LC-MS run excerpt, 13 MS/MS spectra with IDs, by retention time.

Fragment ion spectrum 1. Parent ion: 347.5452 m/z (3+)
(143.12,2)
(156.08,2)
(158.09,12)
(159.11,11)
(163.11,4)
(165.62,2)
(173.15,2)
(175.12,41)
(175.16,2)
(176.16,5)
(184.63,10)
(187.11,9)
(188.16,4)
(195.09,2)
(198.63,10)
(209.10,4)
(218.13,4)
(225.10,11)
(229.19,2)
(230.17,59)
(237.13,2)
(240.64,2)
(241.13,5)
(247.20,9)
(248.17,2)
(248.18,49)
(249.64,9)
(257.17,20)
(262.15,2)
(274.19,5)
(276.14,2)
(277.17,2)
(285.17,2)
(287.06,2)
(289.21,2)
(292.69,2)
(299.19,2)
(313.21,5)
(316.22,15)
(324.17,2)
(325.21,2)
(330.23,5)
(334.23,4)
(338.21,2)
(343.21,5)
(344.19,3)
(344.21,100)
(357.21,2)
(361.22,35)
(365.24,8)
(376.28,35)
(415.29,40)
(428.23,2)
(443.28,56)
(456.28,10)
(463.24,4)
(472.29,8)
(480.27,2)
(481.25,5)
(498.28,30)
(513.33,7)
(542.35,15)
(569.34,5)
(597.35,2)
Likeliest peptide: [+229.1629]-NVVHSVR via the M+1 peak, probability 0.99
Protein's organism: Homo sapiens
Assigned peaks: 344.21 b(1) | 230.17 intact tag | 443.28 b(2) | 175.12 y(1) | 415.29 a(2) | 361.22 y(3) | 498.28 y(4) | 542.35 b(3) | 316.22 a(1) | 158.09 y(1)-NH3 | 225.10 internal-HS | 159.11 internal-SV-CO | 187.11 internal-SV | 249.64 y(4)^2+ | 274.19 y(2) | 343.21 y(3)-H2O | 481.25 y(4)-NH3 | 344.19 y(3)-NH3 | 480.27 y(4)-H2O | 240.64 y(4)-H2O^2+ | 597.35 y(5) | 324.17 internal-VHS | 237.13 internal-VH

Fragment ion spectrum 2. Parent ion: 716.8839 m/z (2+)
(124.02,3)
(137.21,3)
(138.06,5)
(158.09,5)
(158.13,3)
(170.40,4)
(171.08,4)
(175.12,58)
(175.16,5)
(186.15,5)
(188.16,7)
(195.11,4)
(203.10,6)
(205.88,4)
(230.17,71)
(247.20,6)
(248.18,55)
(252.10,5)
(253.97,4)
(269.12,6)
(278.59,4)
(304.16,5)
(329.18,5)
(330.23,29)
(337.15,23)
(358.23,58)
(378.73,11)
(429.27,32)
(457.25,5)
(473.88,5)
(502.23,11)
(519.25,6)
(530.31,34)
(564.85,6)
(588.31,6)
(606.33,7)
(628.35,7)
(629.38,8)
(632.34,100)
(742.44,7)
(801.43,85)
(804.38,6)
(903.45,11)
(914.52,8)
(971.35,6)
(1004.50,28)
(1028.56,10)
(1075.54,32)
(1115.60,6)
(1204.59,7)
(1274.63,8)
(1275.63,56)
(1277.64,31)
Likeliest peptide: [+229.1629]-QATVGDINTER, probability 0.99
Protein's organism: Homo sapiens
Assigned peaks: 632.34 y(5) | 801.43 b(6) | 230.17 intact tag | 358.23 b(1) | 175.12 y(1) | 530.31 b(3) | 1075.54 y(10) | 429.27 b(2) | 330.23 a(1) | 1004.50 y(9) | 502.23 y(4)-NH3 | 903.45 y(8) | 1028.56 b(8) | 914.52 b(7) | 629.38 b(4) | 804.38 y(7) | 519.25 y(4) | 304.16 y(2) | 158.09 y(1)-NH3 | 329.18 internal-INT

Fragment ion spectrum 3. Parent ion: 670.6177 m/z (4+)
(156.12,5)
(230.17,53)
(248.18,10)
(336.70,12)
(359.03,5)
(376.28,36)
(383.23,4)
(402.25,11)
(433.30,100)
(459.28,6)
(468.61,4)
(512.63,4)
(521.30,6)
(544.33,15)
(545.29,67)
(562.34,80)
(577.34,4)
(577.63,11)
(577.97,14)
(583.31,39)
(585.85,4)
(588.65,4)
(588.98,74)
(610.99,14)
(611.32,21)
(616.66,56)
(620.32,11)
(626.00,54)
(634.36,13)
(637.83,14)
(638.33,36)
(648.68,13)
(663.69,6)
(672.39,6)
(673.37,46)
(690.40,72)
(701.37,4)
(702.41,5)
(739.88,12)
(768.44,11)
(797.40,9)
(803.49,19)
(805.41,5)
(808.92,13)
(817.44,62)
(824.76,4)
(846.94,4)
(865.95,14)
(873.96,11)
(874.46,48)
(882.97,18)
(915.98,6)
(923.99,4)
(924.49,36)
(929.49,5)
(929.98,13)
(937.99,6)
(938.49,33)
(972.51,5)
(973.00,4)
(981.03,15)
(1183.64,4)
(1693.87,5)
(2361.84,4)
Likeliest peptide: [+229.1629]-SK[+229.1629]ENPRNFSDNQLQEGK[+229.1629] via the M+1 peak, probability 0.99
Protein's organism: Homo sapiens
Assigned peaks: 433.30 y(2) | 562.34 y(3) | 690.40 y(4) | 545.29 b(10)^3+ | 817.44 b(10)^2+ | 626.00 b(12)^3+ | 230.17 intact tag | 874.46 b(11)^2+ | 673.37 y(4)-NH3 | 583.31 b(11)^3+ | 376.28 y(1) | 938.49 b(12)^2+ | 803.49 y(5) | 544.33 y(3)-H2O | 865.95 b(11)-NH3^2+ | 929.98 b(12)-NH3^2+ | 808.92 b(10)-NH3^2+ | 634.36 b(7)-NH3^2+ | 336.70 y(4)-H2O^2+ | 402.25 b(3)^2+ | 459.28 b(4)^2+ | 663.69 b(13)^3+ | 672.39 y(4)-H2O | 929.49 b(12)-H2O^2+ | 585.85 b(6)^2+ | 577.34 b(6)-NH3^2+

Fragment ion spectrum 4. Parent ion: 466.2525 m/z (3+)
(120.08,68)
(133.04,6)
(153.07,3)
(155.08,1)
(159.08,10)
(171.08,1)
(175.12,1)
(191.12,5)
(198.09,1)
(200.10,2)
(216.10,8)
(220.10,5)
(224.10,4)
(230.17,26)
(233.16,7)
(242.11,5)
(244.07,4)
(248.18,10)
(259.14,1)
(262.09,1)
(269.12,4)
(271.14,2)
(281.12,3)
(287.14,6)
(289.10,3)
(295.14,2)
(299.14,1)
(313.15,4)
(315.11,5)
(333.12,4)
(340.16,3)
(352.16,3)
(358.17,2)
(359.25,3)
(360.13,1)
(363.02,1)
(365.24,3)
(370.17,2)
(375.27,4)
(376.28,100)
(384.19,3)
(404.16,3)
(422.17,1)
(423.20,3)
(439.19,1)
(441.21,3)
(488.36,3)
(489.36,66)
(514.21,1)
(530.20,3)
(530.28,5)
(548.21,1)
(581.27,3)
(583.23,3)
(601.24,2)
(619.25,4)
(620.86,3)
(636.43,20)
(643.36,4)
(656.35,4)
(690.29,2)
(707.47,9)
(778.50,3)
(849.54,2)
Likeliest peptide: SAGAC[+57.0215]TAAAFLK[+229.1629], probability 0.99
Protein's organism: Homo sapiens
Assigned peaks: 376.28 y(1) | 120.08 immonium F | 489.36 y(2) | 230.17 intact tag | 636.43 y(3) | 159.08 b(2) | 707.47 y(4) | 216.10 b(3) | 133.04 immonium C(cam) | 287.14 b(4) | 315.11 internal-AC[+57.0215]T-H2O | 269.12 b(4)-H2O | 244.07 internal-C[+57.0215]T-H2O | 619.25 b(7) | 333.12 internal-AC[+57.0215]T | 530.20 b(6)-H2O | 778.50 y(5) | 404.16 internal-AC[+57.0215]TA | 359.25 y(1)-NH3 | 289.10 internal-GAC[+57.0215] | 690.29 b(8) | 849.54 y(6) | 601.24 b(7)-H2O | 200.10 internal-AGA | 360.13 internal-AGAC[+57.0215] | 198.09 b(3)-H2O | 259.14 a(4) | 262.09 internal-C[+57.0215]T | 548.21 b(6)

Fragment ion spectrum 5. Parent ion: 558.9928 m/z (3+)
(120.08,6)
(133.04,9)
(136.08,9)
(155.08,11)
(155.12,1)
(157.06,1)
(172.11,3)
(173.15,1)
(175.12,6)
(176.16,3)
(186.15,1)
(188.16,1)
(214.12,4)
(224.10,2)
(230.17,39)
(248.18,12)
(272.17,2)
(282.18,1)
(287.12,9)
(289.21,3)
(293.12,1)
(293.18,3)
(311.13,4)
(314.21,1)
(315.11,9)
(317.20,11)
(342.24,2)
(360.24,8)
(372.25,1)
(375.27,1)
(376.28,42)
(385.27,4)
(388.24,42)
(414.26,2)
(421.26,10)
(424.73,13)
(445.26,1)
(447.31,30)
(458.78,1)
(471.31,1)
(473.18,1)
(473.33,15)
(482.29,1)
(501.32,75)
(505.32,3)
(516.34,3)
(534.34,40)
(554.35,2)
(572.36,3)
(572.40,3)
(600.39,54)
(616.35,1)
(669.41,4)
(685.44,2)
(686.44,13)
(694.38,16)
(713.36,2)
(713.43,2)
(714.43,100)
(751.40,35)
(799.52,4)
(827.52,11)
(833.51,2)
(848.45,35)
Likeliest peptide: [+229.1629]-SAIVNLPGC[+57.0215]SAK[+229.1629], probability 0.99
Protein's organism: Homo sapiens; Specificity: one end was not made by the enzyme
Assigned peaks: 714.43 b(5) | 501.32 b(3) | 600.39 b(4) | 376.28 y(1) | 388.24 b(2) | 534.34 y(3) | 230.17 intact tag | 848.45 y(6) | 751.40 y(5) | 447.31 y(2) | 694.38 y(4) | 473.33 a(3) | 686.44 a(5) | 424.73 y(6)^2+ | 827.52 b(6) | 155.08 internal-PG | 317.20 b(1) | 315.11 internal-PGC[+57.0215] | 133.04 immonium C(cam) | 360.24 a(2) | 214.12 internal-VN | 799.52 a(6) | 572.40 a(4) | 289.21 a(1) | 516.34 y(3)-H2O | 473.18 internal-PGC[+57.0215]SA

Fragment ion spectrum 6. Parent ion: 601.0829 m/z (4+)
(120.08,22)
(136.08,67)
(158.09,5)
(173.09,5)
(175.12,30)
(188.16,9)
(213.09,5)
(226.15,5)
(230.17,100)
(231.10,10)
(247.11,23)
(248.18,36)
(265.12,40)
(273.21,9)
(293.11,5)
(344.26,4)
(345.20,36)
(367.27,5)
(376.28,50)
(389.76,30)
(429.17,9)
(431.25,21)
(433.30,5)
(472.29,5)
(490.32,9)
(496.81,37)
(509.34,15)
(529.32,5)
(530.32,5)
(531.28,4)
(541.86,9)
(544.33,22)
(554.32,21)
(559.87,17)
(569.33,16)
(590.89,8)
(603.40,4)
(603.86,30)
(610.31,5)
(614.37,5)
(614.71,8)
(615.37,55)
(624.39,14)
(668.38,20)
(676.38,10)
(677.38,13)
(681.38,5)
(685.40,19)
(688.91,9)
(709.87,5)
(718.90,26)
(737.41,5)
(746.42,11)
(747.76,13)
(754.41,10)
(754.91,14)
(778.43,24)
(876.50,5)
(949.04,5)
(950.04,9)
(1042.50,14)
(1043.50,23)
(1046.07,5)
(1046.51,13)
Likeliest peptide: [+229.1629]-NSIAYMDEETGNLK[+229.1629]K[+229.1629] via the M+1 peak, probability 0.99
Protein's organism: Homo sapiens
Assigned peaks: 230.17 intact tag | 136.08 immonium Y | 615.37 b(4) | 376.28 y(1) | 778.43 b(5) | 544.33 b(3) | 431.25 b(2) | 559.87 y(6)^2+ | 509.34 y(5)^2+ | 624.39 y(7)^2+ | 746.42 y(9)^2+ | 688.91 y(8)^2+ | 367.27 y(2)^2+ | 737.41 y(9)-H2O^2+

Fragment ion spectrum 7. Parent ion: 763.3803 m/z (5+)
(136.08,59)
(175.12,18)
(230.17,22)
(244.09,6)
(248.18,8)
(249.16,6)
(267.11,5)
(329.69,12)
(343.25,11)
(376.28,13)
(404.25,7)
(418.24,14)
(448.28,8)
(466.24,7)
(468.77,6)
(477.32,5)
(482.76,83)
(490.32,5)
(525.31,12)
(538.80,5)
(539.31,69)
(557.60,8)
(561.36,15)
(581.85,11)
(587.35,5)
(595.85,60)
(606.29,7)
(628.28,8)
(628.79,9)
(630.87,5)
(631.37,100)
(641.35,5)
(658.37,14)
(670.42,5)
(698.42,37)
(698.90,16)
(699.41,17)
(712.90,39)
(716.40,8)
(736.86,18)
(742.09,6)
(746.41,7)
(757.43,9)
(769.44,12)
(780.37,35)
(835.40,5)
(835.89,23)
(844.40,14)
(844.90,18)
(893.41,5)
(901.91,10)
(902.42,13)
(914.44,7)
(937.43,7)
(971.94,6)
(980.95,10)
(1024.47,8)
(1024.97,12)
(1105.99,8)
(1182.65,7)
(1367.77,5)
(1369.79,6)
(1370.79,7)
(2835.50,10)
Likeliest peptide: [+229.1629]-AFIHHELLAYLYSSADQSSLM[+15.9949]EESADQAQRR via the M+1 peak, probability 0.90
Protein's organism: Homo sapiens
Assigned peaks: 631.37 b(9)^2+ | 482.76 b(6)^2+ | 539.31 b(7)^2+ | 595.85 b(8)^2+ | 136.08 immonium Y | 712.90 b(10)^2+ | 698.42 b(4) | 230.17 intact tag | 175.12 y(1) | 561.36 b(3) | 418.24 b(5)^2+ | 658.37 y(5) | 769.44 b(11)^2+ | 329.69 y(5)^2+ | 448.28 b(2) | 466.24 y(8)^2+ | 914.44 y(8)-NH3 | 244.09 internal-DQ | 641.35 y(5)-NH3 | 267.11 internal-HE | 670.42 a(4)

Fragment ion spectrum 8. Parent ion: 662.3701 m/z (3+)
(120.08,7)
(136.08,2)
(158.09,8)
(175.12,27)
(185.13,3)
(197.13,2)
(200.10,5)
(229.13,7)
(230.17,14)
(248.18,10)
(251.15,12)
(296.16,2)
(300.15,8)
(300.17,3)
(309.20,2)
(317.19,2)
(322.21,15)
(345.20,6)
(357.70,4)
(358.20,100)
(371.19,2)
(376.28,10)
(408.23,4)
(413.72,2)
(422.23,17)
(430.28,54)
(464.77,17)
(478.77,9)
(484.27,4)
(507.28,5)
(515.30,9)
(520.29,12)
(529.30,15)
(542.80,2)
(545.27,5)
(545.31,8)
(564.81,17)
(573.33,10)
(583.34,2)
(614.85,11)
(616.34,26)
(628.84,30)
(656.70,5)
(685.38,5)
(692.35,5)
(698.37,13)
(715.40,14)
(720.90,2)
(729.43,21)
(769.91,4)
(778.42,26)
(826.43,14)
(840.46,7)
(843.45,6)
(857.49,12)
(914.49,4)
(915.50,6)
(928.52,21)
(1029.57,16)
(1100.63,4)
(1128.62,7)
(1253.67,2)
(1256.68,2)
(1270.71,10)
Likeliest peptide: [+229.1629]-DRVDQLTAQLADLAAR, probability 0.99
Protein's organism: Homo sapiens; Specificity: one end was not made by the enzyme
Assigned peaks: 358.20 b(4)^2+ | 430.28 y(4) | 628.84 b(9)^2+ | 175.12 y(1) | 778.42 b(12)^2+ | 616.34 y(6) | 729.43 y(7) | 928.52 y(9) | 564.81 b(8)^2+ | 422.23 b(5)^2+ | 1029.57 y(10) | 529.30 b(7)^2+ | 715.40 b(4) | 230.17 intact tag | 826.43 b(5)-NH3 | 698.37 b(4)-NH3 | 251.15 b(2)^2+ | 857.49 y(8) | 520.29 b(7)-H2O^2+ | 1270.71 y(12) | 478.77 b(6)^2+ | 545.31 y(5) | 300.15 internal-LAD | 158.09 y(1)-NH3 | 229.13 y(2)-NH3 | 840.46 y(8)-NH3 | 1128.62 b(8) | 843.45 b(5) | 345.20 b(1) | 200.10 internal-AQ | 685.38 b(10)^2+ | 656.70 p-NH3^3+ | 484.27 b(2)-NH3 | 769.91 b(12)-NH3^2+ | 1100.63 a(8) | 300.17 y(3)-NH3 | 185.13 internal-LA | 1253.67 y(12)-NH3 | 317.19 y(3) | 583.34 b(3)-NH3 | 413.72 b(5)-NH3^2+ | 1256.68 b(9) | 720.90 b(11)^2+ | 371.19 internal-ADLA

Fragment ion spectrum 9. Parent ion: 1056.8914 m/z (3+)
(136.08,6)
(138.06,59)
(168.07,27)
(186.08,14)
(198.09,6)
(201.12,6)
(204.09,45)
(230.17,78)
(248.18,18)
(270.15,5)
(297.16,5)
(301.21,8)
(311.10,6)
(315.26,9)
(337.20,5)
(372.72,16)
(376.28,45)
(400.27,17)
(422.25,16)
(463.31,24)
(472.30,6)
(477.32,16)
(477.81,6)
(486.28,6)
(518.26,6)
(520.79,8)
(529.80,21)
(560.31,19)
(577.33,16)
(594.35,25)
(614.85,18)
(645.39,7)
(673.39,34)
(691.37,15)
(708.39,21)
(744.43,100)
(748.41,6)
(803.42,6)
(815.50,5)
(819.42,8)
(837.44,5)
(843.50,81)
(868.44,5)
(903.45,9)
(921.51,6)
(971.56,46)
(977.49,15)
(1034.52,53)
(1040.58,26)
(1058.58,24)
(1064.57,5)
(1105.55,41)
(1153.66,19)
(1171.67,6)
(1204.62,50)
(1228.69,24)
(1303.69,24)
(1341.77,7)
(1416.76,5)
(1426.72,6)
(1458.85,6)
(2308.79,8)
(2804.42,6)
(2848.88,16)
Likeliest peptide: [+229.1629]-AVC[+57.0215]LAVQSIGIGDSSIVVAGGM[+15.9949]ENMSK[+229.1629] via the M+1 peak, probability 0.99
Protein's organism: Homo sapiens
Assigned peaks: 744.43 b(5) | 843.50 b(6) | 230.17 intact tag | 1034.52 y(8)-CH4SO | 1204.62 y(10)-CH4SO | 971.56 b(7) | 376.28 y(1) | 1105.55 y(9)-CH4SO | 673.39 b(4) | 1040.58 b(8)-H2O | 594.35 y(3) | 1228.69 b(10) | 463.31 y(2) | 1058.58 b(8) | 1303.69 y(11)-CH4SO | 708.39 y(4) | 1153.66 b(9)-H2O | 560.31 b(3) | 400.27 b(2) | 691.37 y(4)-NH3 | 977.49 y(7)-CH4SO | 301.21 b(1) | 819.42 y(5)-H2O | 645.39 a(4) | 1341.77 b(11) | 1171.67 b(9) | 201.12 internal-SI | 815.50 a(6) | 837.44 y(5)

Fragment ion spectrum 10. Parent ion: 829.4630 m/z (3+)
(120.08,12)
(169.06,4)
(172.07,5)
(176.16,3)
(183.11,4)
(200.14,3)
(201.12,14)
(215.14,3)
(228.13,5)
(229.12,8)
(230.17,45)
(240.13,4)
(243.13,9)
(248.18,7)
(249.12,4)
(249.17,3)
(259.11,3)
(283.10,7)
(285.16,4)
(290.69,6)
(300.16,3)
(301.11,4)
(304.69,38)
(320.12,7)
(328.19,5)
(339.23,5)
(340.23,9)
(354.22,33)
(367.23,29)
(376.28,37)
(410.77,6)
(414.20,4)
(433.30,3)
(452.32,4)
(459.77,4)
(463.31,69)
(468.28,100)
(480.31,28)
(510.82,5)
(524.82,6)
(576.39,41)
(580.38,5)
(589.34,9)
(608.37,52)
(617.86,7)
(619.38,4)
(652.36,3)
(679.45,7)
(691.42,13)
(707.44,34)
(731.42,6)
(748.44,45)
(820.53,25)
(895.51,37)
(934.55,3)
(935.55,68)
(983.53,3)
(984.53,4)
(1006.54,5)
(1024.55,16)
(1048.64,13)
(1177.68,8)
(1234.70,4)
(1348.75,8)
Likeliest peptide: [+229.1629]-HLQVLDIEGNLEFGDISK[+229.1629] via the M+1 peak, probability 0.99
Protein's organism: Homo sapiens
Assigned peaks: 468.28 b(6)^2+ | 463.31 y(2) | 935.55 b(6) | 608.37 b(3) | 230.17 intact tag | 748.44 y(5) | 576.39 y(3) | 304.69 b(3)^2+ | 895.51 y(6) | 376.28 y(1) | 707.44 b(4) | 354.22 b(4)^2+ | 367.23 b(1) | 480.31 b(2) | 820.53 b(5) | 1024.55 y(7) | 201.12 internal-IS | 1048.64 b(7) | 691.42 y(4) | 120.08 immonium F | 589.34 b(8)^2+ | 243.13 internal-IE | 1177.68 b(8) | 1348.75 b(10) | 229.12 internal-LD | 320.12 internal-FGD | 283.10 internal-EGN-H2O | 617.86 b(9)^2+ | 679.45 a(4) | 410.77 b(5)^2+ | 731.42 b(11)^2+ | 524.82 b(7)^2+ | 172.07 internal-GN | 339.23 a(1) | 328.19 internal-VLD | 228.13 internal-QV | 1006.54 y(7)-H2O | 580.38 a(3) | 1234.70 b(9) | 285.16 internal-GNL | 414.20 internal-IEGN | 301.11 internal-EGN | 452.32 a(2) | 459.77 b(6)-NH3^2+ | 183.11 internal-IS-H2O | 215.14 internal-IE-CO | 300.16 internal-IEG | 200.14 internal-QV-CO

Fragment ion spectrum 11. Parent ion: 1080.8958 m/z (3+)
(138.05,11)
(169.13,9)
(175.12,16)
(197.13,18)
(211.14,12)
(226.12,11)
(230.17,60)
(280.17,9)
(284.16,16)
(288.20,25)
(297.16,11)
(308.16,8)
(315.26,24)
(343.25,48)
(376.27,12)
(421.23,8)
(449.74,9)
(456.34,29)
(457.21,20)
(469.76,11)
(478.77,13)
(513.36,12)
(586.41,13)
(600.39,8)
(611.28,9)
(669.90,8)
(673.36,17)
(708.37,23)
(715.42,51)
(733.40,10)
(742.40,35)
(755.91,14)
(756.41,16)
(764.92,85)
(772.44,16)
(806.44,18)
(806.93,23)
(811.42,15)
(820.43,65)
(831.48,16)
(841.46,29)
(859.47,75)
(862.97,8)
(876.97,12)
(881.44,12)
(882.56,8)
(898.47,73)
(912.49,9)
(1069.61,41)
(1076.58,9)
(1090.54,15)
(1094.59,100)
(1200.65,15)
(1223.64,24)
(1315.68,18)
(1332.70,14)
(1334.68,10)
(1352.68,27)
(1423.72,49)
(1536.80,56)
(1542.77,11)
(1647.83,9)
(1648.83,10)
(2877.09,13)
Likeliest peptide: [+229.1629]-LLGSDGSPLMDM[+15.9949]LQLAEEPVPQAGQELR via the M+1 peak, probability 0.90
Protein's organism: Homo sapiens
Assigned peaks: 1094.59 y(10) | 859.47 b(7) | 898.47 y(8) | 230.17 intact tag | 1536.80 y(14) | 715.42 b(5) | 1423.72 y(13) | 343.25 b(1) | 1069.61 b(9) | 456.34 b(2) | 841.46 b(7)-H2O | 1352.68 y(12) | 288.20 y(2) | 1223.64 y(11) | 315.26 a(1) | 457.21 internal-PLMD | 197.13 internal-PV | 1315.68 b(11) | 673.36 y(6) | 175.12 y(1) | 831.48 a(7) | 772.44 b(6) | 1200.65 b(10) | 513.36 b(3) | 211.14 internal-PL | 881.44 y(8)-NH3 | 226.12 internal-PQ | 297.16 internal-PQA | 1648.83 y(15)-NH3 isotope | 1076.58 y(10)-H2O | 169.13 internal-PV-CO | 449.74 y(8)^2+ | 611.28 internal-PQAGQE | 1647.83 y(15)-NH3 | 600.39 b(4)

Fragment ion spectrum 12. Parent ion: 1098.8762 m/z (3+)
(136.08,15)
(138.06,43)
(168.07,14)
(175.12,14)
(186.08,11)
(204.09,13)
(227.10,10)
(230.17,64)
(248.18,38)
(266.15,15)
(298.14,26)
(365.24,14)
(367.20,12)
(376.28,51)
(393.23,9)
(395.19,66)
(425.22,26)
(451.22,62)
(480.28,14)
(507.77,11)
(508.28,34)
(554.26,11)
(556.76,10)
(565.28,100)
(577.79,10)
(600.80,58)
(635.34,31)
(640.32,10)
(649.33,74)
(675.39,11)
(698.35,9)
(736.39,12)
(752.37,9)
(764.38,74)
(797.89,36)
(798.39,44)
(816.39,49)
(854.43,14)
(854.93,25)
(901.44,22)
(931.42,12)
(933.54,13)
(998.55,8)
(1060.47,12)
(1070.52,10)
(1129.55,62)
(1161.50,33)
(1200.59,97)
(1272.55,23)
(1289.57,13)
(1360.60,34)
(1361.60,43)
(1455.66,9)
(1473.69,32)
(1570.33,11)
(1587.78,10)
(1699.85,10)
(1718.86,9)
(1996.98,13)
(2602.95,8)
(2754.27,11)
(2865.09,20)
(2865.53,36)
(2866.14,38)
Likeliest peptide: [+229.1629]-YGGQEHLDAPPAELLLAQTEDYVEYSR via the M+1 peak, probability 0.99
Protein's organism: Homo sapiens
Assigned peaks: 565.28 b(8)^2+ | 1200.59 b(9) | 649.33 b(10)^2+ | 764.38 b(5) | 395.19 internal-PPAE | 230.17 intact tag | 1129.55 b(8) | 451.22 b(6)^2+ | 600.80 b(9)^2+ | 816.39 y(6) | 798.39 b(13)^2+ isotope | 1361.60 y(11) isotope | 797.89 b(13)^2+ | 1360.60 y(11) | 508.28 internal-PPAEL | 1161.50 y(9) | 1473.69 y(12) | 635.34 b(4) | 425.22 y(3) | 298.14 internal-PAE | 854.93 b(14)^2+ isotope | 1272.55 y(10)-NH3 | 901.44 b(6) | 136.08 immonium Y | 266.15 internal-APP | 175.12 y(1) | 854.43 b(14)^2+ | 365.24 a(1) | 1996.98 y(17) | 1289.57 y(10) | 1060.47 y(8) | 931.42 y(7) | 736.39 a(5) | 507.77 b(7)^2+ | 554.26 y(4) | 640.32 b(10)-H2O^2+ | 556.76 b(8)-NH3^2+ | 1699.85 y(14) | 1455.66 y(12)-H2O | 393.23 b(1)

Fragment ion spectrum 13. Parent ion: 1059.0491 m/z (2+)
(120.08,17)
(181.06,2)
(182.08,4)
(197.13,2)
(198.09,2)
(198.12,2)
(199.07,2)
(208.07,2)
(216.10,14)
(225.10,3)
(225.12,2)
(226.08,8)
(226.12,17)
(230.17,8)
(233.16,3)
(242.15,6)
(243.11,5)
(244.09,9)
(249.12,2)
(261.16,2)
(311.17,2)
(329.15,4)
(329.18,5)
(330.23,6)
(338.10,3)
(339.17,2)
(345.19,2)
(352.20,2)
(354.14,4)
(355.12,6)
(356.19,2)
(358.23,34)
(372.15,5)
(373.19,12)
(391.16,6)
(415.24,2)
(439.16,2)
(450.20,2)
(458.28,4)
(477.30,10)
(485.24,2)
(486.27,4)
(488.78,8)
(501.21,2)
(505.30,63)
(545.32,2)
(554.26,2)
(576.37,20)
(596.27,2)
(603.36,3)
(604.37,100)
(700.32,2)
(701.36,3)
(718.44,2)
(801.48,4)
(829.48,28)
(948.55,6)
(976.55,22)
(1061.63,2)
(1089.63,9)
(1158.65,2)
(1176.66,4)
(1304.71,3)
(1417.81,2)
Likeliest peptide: [+229.1629]-QFVPQFISQLQNEFY, probability 0.99
Protein's organism: Homo sapiens; Specificity: one end was not made by the enzyme
Assigned peaks: 604.37 b(3) | 505.30 b(2) | 358.23 b(1) | 829.48 b(5) | 976.55 b(6) | 576.37 a(3) | 226.12 internal-PQ | 120.08 immonium F | 216.10 internal-SQ | 373.19 internal-PQF | 477.30 a(2) | 1089.63 b(7) | 244.09 internal-NE | 230.17 intact tag | 226.08 internal-NE-H2O | 330.23 a(1) | 242.15 internal-QL | 948.55 a(6) | 391.16 internal-NEF | 329.18 internal-ISQ | 372.15 internal-QNE | 243.11 internal-QN | 486.27 internal-PQFI | 354.14 internal-QNE-H2O | 329.15 y(2) | 1176.66 b(8) | 182.08 y(1) | 801.48 a(5) | 1304.71 b(9) | 701.36 internal-PQFISQ | 233.16 internal-FI-CO | 311.17 internal-ISQ-H2O | 261.16 internal-FI | 198.09 internal-SQ-H2O | 1158.65 b(8)-H2O | 485.24 internal-LQNE | 198.12 internal-PQ-CO | 1061.63 a(7) | 356.19 internal-LQN | 1417.81 b(10) | 197.13 internal-VP

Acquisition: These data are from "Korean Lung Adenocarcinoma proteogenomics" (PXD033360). The analysed material came from Homo sapiens. The protease used was trypsin. Instrument used: Q Exactive. Fragmentation used: HCD.